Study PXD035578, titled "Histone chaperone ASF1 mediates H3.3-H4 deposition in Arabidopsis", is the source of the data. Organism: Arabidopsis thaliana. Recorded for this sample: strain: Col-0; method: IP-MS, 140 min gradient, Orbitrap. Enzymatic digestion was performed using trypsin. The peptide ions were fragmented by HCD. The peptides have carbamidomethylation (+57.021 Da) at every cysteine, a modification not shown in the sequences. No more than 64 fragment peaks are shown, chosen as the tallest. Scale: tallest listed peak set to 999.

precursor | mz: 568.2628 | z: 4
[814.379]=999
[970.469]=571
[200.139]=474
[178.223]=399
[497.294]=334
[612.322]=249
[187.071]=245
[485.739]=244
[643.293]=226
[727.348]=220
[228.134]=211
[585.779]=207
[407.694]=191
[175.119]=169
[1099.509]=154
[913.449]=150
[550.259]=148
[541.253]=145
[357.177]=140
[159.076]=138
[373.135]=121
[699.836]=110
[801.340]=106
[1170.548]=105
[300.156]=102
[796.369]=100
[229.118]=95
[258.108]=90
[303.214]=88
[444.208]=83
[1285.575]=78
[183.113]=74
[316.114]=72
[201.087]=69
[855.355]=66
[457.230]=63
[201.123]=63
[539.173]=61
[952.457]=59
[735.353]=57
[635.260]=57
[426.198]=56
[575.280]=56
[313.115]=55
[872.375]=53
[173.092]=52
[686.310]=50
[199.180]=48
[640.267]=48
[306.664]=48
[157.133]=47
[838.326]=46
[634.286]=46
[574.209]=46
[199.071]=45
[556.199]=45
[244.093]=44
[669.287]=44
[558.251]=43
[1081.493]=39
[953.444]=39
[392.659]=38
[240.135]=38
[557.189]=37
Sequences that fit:
- NIESNQDALDAEGVSDDGHKR: 99%
Mods: none | Calculated monoisotopic mass: 2269.0207 Da | Error: +0.6 ppm | Matched intensity: 86% | Measured neutral mass: 2269.022 Da | Residues the ladder does not order: N1-I2, G18-H19
Annotated peaks: 159.076 int. DA-28; 173.092 int. AE-28; 175.119 y1; 187.071 int. DA; 200.139 a2; 201.087 int. AE; 201.123 int. LD-28; 228.134 b2; 229.118 int. LD; 244.093 int. QD; 258.108 int. AEG; 300.156 int. DAL; 303.214 y2; 306.664 y5(2+); 316.114 int. DAE; 357.177 b3; 373.135 int. DAEG; 407.694 y7(2+); 426.198 b4-18; 444.208 b4; 457.230 y8(2+); 485.739 y9(2+); 497.294 y4; 541.253 y10-18(2+); 550.259 y10(2+); 558.251 b5; 585.779 y11(2+); 612.322 y5; 634.286 y12-18(2+); 643.293 y12(2+); 669.287 b6-17; 686.310 b6; 699.836 y13(2+); 727.348 y6; 735.353 y14(2+); 796.369 y7-18; 801.340 b7; 814.379 y7; 855.355 b8-17; 872.375 b8; 913.449 y8; 952.457 y9-18; 953.444 y9-17; 970.469 y9; 1081.493 y10-18; 1099.509 y10; 1170.548 y11; 1285.575 y12